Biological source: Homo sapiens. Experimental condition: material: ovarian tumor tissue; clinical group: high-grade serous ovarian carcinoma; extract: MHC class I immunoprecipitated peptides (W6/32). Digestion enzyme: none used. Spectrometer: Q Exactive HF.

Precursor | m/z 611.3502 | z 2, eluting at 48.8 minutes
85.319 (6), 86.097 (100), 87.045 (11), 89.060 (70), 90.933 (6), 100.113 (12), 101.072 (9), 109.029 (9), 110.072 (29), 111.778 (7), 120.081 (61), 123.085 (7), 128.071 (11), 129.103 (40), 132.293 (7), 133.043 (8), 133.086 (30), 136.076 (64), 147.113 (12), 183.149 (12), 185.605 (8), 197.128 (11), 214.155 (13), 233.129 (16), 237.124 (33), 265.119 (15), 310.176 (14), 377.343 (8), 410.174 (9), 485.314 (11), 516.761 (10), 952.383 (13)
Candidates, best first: no peptide assigned